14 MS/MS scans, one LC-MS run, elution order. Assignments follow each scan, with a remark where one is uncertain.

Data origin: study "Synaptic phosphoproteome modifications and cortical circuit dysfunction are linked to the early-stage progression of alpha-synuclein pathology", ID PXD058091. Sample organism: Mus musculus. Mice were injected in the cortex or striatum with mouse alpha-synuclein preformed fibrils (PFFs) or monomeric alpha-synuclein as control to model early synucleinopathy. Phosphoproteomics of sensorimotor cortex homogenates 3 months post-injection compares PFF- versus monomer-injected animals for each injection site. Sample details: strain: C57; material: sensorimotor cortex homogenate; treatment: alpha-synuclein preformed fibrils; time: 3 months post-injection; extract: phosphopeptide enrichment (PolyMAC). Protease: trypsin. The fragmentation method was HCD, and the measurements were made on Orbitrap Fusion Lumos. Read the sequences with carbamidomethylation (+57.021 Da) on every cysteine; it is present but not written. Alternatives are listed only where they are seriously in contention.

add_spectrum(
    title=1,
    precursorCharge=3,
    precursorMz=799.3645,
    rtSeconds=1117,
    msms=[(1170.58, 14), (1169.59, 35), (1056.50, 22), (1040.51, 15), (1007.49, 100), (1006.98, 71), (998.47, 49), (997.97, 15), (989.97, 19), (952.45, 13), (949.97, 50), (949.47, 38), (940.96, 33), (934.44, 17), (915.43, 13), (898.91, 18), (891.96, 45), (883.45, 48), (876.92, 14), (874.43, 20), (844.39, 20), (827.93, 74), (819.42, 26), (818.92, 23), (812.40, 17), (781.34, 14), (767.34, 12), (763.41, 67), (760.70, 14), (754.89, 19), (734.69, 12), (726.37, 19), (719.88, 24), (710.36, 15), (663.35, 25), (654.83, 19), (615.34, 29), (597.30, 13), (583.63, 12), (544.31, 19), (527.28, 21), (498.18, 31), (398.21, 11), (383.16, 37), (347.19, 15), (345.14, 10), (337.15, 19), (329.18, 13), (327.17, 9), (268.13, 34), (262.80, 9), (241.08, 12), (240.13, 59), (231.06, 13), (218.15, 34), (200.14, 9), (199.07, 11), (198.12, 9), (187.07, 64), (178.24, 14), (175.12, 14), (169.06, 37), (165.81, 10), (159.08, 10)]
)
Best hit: EGVDDQESLRPSNQQAS(+79.97)KEAK - 99%
Molecular formula: C93H155N30O42P
Peak assignments: 218.15 [y2 +AK] | 347.19 [y3 +E] | 812.40 [y14^2+] | 876.92 [y15^2+ +E] | 940.96 [y16^2+ +Q] | 998.47 [y17^2+ +D] | 187.07 [b2 +EG] | 200.14 [y2-H2O] | 329.18 [y3-H2O] | 544.31 [y5-H3PO4] | 615.34 [y6-H3PO4] | 1169.59 [y11-H3PO4] | 663.35 [y12-H3PO4^2+] | 719.88 [y13-H3PO4^2+] | 763.41 [y14-H3PO4^2+] | 827.93 [y15-H3PO4^2+] | 891.96 [y16-H3PO4^2+] | 949.47 [y17-H3PO4^2+] | 989.97 [y17-NH3^2+] | 1006.98 [y18-H3PO4^2+] | 1056.50 [y19-H3PO4^2+] | 169.06 [b2-H2O] | 268.13 [b3-H2O] | 383.16 [b4-H2O] | 498.18 [b5-H2O] | 159.08 [a2] | 231.06 [internal-DD] | 949.97 [y17-H3PO4^2+ 13C] | 1007.49 [y18-H3PO4^2+ 13C]

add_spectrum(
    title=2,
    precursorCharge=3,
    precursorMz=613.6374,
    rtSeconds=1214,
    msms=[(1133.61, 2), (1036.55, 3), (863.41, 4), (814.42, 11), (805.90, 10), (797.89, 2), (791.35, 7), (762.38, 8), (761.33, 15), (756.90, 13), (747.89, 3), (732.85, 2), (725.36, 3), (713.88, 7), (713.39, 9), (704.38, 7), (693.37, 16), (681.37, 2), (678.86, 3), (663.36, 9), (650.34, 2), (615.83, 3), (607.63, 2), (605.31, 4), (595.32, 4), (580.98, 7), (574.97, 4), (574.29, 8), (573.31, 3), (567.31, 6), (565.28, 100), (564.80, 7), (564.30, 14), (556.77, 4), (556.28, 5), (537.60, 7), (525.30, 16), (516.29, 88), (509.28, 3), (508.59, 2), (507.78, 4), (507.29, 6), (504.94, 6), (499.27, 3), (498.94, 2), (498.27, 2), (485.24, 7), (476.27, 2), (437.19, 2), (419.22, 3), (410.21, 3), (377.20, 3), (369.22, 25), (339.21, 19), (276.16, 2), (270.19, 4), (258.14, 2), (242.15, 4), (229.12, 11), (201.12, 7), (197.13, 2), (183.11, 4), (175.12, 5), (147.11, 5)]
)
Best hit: LDSPSRS(+79.97)PSKVEVTEK - 65%; else LDSPSRSPS(+79.97)KVEVTEK - 20%; else LDSPS(+79.97)RSPSKVEVTEK - 15%
The doubt is over which residue is modified.
Peak assignments for the first candidate: 147.11 [y1 +K] | 276.16 [y2 +E] | 377.20 [y3 +T] | 476.27 [y4 +V] | 605.31 [y5 +E] | 704.38 [y6 +V] | 762.38 [y13^2+] | 508.59 [y13^3+] | 805.90 [y14^2+ +S] | 537.60 [y14^3+] | 863.41 [y15^2+ +D] | 229.12 [b2 +LD] | 258.14 [y2-H2O] | 713.39 [y13-H3PO4^2+] | 756.90 [y14-H3PO4^2+] | 814.42 [y15-H3PO4^2+] | 725.36 [b7-H3PO4] | 201.12 [a2] | 580.98 [prec-H3PO4^3+] | 607.63 [prec-H2O^3+]

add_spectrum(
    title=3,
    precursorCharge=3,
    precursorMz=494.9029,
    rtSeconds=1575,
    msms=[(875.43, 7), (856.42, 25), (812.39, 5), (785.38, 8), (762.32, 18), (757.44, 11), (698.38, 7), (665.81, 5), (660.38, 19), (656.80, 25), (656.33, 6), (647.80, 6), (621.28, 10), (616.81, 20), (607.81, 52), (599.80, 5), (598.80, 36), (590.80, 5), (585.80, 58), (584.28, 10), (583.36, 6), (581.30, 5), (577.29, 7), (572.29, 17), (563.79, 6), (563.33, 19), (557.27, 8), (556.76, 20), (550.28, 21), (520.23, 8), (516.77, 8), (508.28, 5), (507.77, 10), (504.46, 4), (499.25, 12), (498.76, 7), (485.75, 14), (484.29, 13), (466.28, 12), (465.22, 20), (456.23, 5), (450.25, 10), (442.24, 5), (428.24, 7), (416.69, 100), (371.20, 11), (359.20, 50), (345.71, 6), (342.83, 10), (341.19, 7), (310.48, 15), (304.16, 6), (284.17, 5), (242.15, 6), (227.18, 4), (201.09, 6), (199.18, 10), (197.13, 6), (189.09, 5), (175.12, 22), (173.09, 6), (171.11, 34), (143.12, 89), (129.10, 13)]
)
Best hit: GLAEDVTRTT(+79.97)PSR - 90%
Molecular formula: C57H100N19O25P
Peak assignments: 175.12 [y1 +R] | 359.20 [y3 +PS] | 556.76 [y9^2+] | 621.28 [y10^2+ +E] | 656.80 [y11^2+ +A] | 171.11 [b2 +GL] | 242.15 [b3 +A] | 341.19 [y3-H2O] | 442.24 [y4-H3PO4] | 450.25 [y8-H3PO4^2+] | 507.77 [y9-H3PO4^2+] | 572.29 [y10-H3PO4^2+] | 607.81 [y11-H3PO4^2+] | 647.80 [y11-H2O^2+] | 143.12 [a2]

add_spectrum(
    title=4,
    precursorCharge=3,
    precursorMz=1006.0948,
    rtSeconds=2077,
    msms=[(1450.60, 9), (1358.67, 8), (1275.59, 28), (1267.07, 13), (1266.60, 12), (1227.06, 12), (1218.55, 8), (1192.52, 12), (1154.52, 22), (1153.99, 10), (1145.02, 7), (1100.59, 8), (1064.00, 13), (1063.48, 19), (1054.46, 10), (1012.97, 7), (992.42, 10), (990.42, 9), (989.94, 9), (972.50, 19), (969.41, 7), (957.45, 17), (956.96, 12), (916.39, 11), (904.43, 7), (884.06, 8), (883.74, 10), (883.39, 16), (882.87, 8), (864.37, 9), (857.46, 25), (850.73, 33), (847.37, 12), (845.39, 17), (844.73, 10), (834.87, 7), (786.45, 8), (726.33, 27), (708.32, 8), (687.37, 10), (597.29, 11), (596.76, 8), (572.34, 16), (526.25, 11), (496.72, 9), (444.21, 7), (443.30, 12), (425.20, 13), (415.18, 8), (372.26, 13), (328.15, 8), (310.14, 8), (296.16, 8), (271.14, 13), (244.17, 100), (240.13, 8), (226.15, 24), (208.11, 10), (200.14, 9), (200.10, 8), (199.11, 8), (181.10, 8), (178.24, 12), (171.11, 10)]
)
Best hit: AAQPPTETAES(+79.97)S(+79.97)QAEEEKDAVDEAKPK - 30%; else AAQPPTET(+79.97)AES(+79.97)SQAEEEKDAVDEAKPK - 15%; else AAQPPT(+79.97)ETAES(+79.97)SQAEEEKDAVDEAKPK - 15%; else AAQPPTET(+79.97)AESS(+79.97)QAEEEKDAVDEAKPK - 10%
The doubt is over which residue is modified.
Peak assignments for the first candidate: 244.17 [y2 +PK] | 372.26 [y3 +K] | 443.30 [y4 +A] | 572.34 [y5 +E] | 687.37 [y6 +D] | 972.50 [y9 +DAV] | 1100.59 [y10 +K] | 1358.67 [y12 +EE] | 271.14 [b3 +AAQ] | 226.15 [y2-H2O] | 296.16 [internal-PPT] | 310.14 [internal-PTE-H2O] | 328.15 [internal-PTE] | 415.18 [internal-AVDE] | 425.20 [internal-PPTE] | 444.21 [internal-EKDA] | 526.25 [internal-PPTET] | 597.29 [internal-PPTETA]

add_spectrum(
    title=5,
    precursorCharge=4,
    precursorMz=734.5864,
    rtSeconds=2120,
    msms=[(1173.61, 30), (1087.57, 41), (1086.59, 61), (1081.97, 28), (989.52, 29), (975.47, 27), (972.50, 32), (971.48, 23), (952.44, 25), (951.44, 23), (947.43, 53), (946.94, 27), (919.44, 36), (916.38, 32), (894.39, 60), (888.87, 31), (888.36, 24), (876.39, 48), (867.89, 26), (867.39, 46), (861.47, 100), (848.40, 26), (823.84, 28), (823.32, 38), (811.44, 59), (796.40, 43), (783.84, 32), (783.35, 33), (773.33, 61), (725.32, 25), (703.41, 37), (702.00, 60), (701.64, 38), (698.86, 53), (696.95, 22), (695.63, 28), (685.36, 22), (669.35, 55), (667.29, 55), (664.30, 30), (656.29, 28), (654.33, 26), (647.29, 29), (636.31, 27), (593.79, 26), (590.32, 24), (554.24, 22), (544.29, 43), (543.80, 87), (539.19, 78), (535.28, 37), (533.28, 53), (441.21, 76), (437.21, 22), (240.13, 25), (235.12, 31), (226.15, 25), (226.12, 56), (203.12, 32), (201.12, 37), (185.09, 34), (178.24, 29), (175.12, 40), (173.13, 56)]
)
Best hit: KQS(+79.97)DPHSMDRDGQTVSPQSATNLEVK - 65%; else KQSDPHS(+79.97)MDRDGQTVSPQSATNLEVK - 15%; else KQSDPHSMDRDGQT(+79.97)VSPQSATNLEVK - 5%
The doubt is over which residue is modified.
Peak assignments for the first candidate: 703.41 [y6] | 861.47 [y8 +SA] | 989.52 [y9 +Q] | 1086.59 [y10 +P] | 543.80 [y10^2+] | 1173.61 [y11 +S] | 539.19 [b4] | 972.50 [y9-NH3] | 535.28 [y10-NH3^2+] | 240.13 [b2-NH3] | 441.21 [b4-H3PO4] | 783.35 [b14-H3PO4^2+] | 823.32 [b14-H2O^2+] | 876.39 [b16-H3PO4^2+] | 916.38 [b16-H2O^2+]

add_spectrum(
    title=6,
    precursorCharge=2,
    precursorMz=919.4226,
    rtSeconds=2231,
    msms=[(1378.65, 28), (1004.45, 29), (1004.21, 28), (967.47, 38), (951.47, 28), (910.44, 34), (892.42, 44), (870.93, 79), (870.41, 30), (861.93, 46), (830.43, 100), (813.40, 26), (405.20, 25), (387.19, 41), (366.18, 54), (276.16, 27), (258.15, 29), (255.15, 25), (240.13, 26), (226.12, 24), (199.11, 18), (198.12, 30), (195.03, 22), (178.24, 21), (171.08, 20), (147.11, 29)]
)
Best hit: EGS(+79.97)KEFIHPQSIEEK - 90%
Molecular formula: C77H121N20O30P | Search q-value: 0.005
Peak assignments: 147.11 [y1 +K] | 276.16 [y2 +E] | 405.20 [y3 +E] | 830.43 [y7] | 967.47 [y8 +H] | 258.15 [y2-H2O] | 387.19 [y3-H2O] | 813.40 [y7-NH3] | 910.44 [b8-H3PO4]

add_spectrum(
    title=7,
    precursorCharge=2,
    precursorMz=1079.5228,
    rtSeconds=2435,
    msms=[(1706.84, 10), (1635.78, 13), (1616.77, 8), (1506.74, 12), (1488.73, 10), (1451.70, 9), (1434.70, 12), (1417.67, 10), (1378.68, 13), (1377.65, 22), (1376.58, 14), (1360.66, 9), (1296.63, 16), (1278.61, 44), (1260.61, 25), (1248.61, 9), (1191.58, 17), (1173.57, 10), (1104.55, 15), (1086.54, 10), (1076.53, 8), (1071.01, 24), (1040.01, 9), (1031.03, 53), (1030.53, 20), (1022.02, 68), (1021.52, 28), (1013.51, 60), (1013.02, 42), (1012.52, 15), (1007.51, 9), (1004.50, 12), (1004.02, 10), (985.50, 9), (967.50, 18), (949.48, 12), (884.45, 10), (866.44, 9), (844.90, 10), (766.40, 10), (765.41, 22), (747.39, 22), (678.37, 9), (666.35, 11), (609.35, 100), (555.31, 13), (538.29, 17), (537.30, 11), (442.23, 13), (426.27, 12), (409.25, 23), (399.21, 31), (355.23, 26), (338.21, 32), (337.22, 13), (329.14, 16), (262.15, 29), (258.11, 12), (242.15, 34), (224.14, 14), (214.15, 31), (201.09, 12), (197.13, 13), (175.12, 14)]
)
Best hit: QLLAEQVSSHTTSS(+79.97)PLHSR - 95%
Molecular formula: C87H145N28O34P
Peak assignments: 175.12 [y1 +R] | 262.15 [y2 +S] | 399.21 [y3 +H] | 609.35 [y5 +PL] | 242.15 [b2 +QL] | 355.23 [b3 +L] | 426.27 [b4 +A] | 555.31 [b5 +E] | 678.37 [y6-H3PO4] | 866.44 [y8-H3PO4] | 967.50 [y9-H3PO4] | 1104.55 [y10-H3PO4] | 1191.58 [y11-H3PO4] | 224.14 [b2-H2O] | 337.22 [b3-H2O] | 338.21 [b3-NH3] | 409.25 [b4-NH3] | 537.30 [b5-H2O] | 538.29 [b5-NH3] | 765.41 [b7-NH3] | 1076.53 [b10-NH3] | 1451.70 [b14-H3PO4] | 214.15 [a2] | 1030.53 [prec-H3PO4^2+] | 1071.01 [prec-NH3^2+] | 201.09 [internal-AE] | 258.11 [internal-EQ] | 329.14 [internal-AEQ] | 442.23 [internal-LAEQ]

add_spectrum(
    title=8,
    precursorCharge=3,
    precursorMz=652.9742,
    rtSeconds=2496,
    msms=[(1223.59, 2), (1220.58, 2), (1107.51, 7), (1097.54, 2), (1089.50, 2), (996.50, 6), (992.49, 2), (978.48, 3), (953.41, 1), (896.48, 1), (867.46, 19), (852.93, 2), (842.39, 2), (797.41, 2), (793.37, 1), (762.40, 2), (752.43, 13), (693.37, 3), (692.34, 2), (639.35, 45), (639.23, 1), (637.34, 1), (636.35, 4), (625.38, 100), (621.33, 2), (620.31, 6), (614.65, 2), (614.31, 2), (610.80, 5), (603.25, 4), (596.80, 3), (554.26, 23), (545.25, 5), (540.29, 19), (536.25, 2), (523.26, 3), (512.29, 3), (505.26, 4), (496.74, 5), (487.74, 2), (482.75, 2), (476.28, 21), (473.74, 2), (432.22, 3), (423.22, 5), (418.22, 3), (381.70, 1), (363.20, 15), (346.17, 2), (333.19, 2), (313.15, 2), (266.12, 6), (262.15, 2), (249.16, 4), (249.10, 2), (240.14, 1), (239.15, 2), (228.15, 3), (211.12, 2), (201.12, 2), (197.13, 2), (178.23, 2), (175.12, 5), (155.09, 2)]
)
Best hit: FKSYLLS(+79.97)MGIANPVT(+79.97)R - 90%
Molecular formula: C82H135N21O28P2S | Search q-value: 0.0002
Peak assignments: 175.12 [y1 +R] | 603.25 [y10^2+] | 363.20 [b3 +FKS] | 639.35 [b5 +YL] | 752.43 [b6 +L] | 1107.51 [b9 +S(+79.97)MG] | 554.26 [b9^2+] | 1220.58 [b10 +I] | 610.80 [b10^2+] | 346.17 [b3-NH3] | 1089.50 [b9-H2O] | 505.26 [b9-H3PO4^2+] | 545.25 [b9-H2O^2+] | 620.31 [prec-H3PO4^3+]

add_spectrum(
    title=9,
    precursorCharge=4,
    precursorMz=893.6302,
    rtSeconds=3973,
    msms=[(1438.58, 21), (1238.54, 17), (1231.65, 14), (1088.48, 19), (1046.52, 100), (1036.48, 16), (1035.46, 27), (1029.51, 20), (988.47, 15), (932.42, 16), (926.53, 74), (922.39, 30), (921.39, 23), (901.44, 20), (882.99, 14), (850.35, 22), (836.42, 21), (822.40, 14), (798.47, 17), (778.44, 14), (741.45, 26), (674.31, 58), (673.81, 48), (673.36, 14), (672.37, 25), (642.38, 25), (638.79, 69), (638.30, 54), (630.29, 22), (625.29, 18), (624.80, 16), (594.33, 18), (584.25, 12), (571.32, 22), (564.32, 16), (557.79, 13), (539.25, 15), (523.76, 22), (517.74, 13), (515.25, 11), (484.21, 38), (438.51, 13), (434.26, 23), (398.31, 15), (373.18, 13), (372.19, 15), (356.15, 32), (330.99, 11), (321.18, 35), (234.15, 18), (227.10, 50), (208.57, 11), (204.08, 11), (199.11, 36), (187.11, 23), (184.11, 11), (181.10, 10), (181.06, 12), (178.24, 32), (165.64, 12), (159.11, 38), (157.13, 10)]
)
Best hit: KIALESVGQPEEQMESGNCS(+79.97)GGDDDWTHLSSK - 45%; else KIALESVGQPEEQMES(+79.97)GNCSGGDDDWTHLSSK - 40%
The doubt is over which residue is modified.
Peak assignments for the first candidate: 234.15 [y2 +SK] | 321.18 [y3 +S] | 434.26 [y4 +L] | 571.32 [y5 +H] | 672.37 [y6 +T] | 642.38 [b6] | 741.45 [b7 +V] | 798.47 [b8 +G] | 926.53 [b9 +Q] | 1035.46 [b19-H2O^2+]

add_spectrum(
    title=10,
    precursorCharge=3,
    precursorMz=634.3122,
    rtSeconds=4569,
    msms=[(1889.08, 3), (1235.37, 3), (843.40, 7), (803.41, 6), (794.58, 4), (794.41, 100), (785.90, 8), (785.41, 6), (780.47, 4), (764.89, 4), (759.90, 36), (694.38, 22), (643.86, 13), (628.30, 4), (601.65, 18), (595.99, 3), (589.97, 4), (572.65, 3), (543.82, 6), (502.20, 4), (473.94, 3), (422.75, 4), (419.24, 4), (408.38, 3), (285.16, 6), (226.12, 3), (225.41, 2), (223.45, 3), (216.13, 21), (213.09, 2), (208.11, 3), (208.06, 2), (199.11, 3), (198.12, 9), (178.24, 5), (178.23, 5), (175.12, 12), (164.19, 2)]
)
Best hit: SKS(+79.97)MTAELEELASIRR - 90%
Molecular formula: C75H134N23O30PS | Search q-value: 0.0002
Peak assignments: 175.12 [y1 +R] | 422.75 [y7^2+] | 543.82 [y9^2+ +LE] | 643.86 [y11^2+ +AE] | 694.38 [y12^2+ +T] | 759.90 [y13^2+ +M] | 843.40 [y14^2+ +S(+79.97)] | 216.13 [b2 +SK] | 794.41 [y14-H3PO4^2+] | 198.12 [b2-H2O] | 199.11 [b2-NH3] | 285.16 [b3-H3PO4] | 601.65 [prec-H3PO4^3+] | 628.30 [prec-H2O^3+]

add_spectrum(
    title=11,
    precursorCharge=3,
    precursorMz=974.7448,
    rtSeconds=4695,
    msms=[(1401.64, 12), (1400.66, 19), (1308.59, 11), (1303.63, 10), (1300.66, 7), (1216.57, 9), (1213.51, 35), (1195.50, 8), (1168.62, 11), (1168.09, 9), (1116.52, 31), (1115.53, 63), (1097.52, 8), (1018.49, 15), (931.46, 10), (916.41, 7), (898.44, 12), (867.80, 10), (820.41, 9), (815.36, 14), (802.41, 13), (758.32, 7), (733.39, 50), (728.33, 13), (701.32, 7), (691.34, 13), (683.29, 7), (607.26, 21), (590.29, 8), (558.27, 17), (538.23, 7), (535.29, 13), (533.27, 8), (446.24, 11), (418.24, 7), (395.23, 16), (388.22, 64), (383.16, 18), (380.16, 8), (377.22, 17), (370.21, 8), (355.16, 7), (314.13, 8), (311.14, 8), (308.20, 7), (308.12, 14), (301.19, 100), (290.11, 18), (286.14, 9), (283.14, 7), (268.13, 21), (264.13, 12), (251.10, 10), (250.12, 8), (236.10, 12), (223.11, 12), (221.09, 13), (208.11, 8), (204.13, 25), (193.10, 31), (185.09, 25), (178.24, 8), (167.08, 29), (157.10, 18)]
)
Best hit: GYSYFTGSSPPLS(+79.97)PSTPSES(+79.97)PTFSPGK - 30%; else GYSYFTGSS(+79.97)PPLSPSTPSES(+79.97)PTFSPGK - 30%; else GYSYFT(+79.97)GSSPPLSPSTPSES(+79.97)PTFSPGK - 10%; else GYSYFTGS(+79.97)SPPLSPSTPSES(+79.97)PTFSPGK - 10%
The doubt is over which residue is modified.
Peak assignments for the first candidate: 204.13 [y2 +GK] | 301.19 [y3 +P] | 388.22 [y4 +S] | 535.29 [y5 +F] | 733.39 [y7 +PT] | 1213.51 [y11] | 607.26 [y11^2+] | 221.09 [b2 +GY] | 308.12 [b3 +S] | 370.21 [y4-H2O] | 802.41 [y8-H3PO4] | 931.46 [y9-H3PO4] | 1018.49 [y10-H3PO4] | 1115.53 [y11-H3PO4] | 1195.50 [y11-H2O] | 558.27 [y11-H3PO4^2+] | 1400.66 [y14-H3PO4] | 290.11 [b3-H2O] | 193.10 [a2] | 157.10 [internal-SP-CO] | 167.08 [internal-SP-H2O] | 185.09 [internal-SP] | 223.11 [internal-YS-CO] | 251.10 [internal-YS] | 268.13 [internal-PST-H2O] | 283.14 [internal-YF-CO] | 286.14 [internal-PST] | 308.20 [internal-PPL] | 311.14 [internal-YF] | 314.13 [internal-PSE] | 395.23 [internal-SPPL]

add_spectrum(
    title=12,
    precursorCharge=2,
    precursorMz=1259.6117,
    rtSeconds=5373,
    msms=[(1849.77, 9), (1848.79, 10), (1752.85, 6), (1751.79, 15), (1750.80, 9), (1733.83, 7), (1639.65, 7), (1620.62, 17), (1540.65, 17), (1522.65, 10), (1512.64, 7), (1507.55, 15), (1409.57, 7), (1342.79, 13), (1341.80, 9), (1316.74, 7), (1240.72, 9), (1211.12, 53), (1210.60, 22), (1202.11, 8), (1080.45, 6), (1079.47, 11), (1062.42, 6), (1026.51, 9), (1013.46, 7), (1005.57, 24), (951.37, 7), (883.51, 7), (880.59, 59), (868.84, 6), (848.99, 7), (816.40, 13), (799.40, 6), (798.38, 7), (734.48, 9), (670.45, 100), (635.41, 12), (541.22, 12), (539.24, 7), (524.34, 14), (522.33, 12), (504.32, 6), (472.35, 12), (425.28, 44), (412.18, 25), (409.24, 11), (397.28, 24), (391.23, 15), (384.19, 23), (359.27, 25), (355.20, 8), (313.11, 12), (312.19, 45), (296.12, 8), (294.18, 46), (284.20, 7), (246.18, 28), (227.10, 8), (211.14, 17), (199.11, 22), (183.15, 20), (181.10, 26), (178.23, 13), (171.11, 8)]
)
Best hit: (-17.03)-QSNVEDS(+79.97)PEKTCSIPIPTIIVK - 95%
Molecular formula: C106H177N26O40PS | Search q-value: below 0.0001
Peak assignments: 246.18 [y2 +VK] | 359.27 [y3 +I] | 472.35 [y4 +I] | 670.45 [y6 +PT] | 880.59 [y8 +PI] | 1240.72 [y11 +CSI] | 1341.80 [y12 +T] | 313.11 [b3 +(-17.03)-QSN] | 412.18 [b4 +V] | 541.22 [b5 +E] | 1848.79 [b16] | 951.37 [b9-H3PO4] | 1079.47 [b10-H3PO4] | 1507.55 [b13-H2O] | 1540.65 [b14-H3PO4] | 1620.62 [b14-H2O] | 1750.80 [b16-H3PO4] | 384.19 [a4] | 294.18 [internal-IPT-H2O] | 312.19 [internal-IPT] | 355.20 [internal-PEK] | 409.24 [internal-PIPT] | 425.28 [internal-IPTI] | 522.33 [internal-PIPTI] | 524.34 [internal-PTIIV] | 635.41 [internal-PIPTII] | 1751.79 [b16-H3PO4 13C]

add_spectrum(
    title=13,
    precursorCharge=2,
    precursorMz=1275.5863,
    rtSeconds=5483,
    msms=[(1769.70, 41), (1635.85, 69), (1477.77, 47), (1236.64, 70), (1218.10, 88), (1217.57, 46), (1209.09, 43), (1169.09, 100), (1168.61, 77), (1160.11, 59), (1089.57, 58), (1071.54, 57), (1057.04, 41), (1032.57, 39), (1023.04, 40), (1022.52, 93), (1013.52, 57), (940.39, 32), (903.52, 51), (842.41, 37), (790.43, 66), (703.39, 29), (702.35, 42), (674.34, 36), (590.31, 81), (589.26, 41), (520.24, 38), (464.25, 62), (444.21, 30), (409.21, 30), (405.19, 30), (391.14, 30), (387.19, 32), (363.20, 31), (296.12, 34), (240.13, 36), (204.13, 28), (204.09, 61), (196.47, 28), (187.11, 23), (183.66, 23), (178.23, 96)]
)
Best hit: QLS(+79.97)PES(+79.97)LGTLQFGELSLGKEEK - 90%
Molecular formula: C105H174N26O43P2 | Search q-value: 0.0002
Peak assignments: 405.19 [y3 +EEK] | 590.31 [y5 +GK] | 703.39 [y6 +L] | 790.43 [y7 +S] | 903.52 [y8 +L] | 1032.57 [y9 +E] | 1089.57 [y10 +G] | 1236.64 [y11 +F] | 1477.77 [y13 +LQ] | 1635.85 [y15 +GT] | 387.19 [y3-H2O] | 674.34 [y12-NH3^2+] | 1022.52 [y19-H3PO4^2+] | 391.14 [b3-H2O] | 444.21 [internal-GKEE]

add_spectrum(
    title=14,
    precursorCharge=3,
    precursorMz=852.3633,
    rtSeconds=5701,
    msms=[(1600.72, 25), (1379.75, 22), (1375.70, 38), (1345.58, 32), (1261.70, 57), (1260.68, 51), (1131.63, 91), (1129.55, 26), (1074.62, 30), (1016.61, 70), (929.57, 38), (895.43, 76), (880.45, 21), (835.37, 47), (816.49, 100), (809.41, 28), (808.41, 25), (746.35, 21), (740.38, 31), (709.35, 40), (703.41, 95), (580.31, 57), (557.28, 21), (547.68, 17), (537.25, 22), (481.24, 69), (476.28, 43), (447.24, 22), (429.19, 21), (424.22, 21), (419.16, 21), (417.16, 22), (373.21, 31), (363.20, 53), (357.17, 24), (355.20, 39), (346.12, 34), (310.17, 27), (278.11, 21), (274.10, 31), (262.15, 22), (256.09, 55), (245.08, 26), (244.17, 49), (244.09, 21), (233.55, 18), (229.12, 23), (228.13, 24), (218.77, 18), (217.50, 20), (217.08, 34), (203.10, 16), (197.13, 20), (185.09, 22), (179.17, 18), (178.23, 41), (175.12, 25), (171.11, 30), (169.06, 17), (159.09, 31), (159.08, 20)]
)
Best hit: (+42.01)-SGSYDEASEEITDSFWEVGNYK - 90%
Molecular formula: C112H155N25O44 | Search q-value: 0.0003
Peak assignments: 310.17 [y2 +YK] | 424.22 [y3 +N] | 481.24 [y4 +G] | 580.31 [y5 +V] | 709.35 [y6 +E] | 895.43 [y7 +W] | 274.10 [b3 +(+42.01)-SGS] | 169.06 [b2-H2O] | 256.09 [b3-H2O] | 419.16 [b4-H2O] | 159.08 [a2] | 346.12 [internal-SEE] | 417.16 [internal-EASE] | 159.09 [immonium W]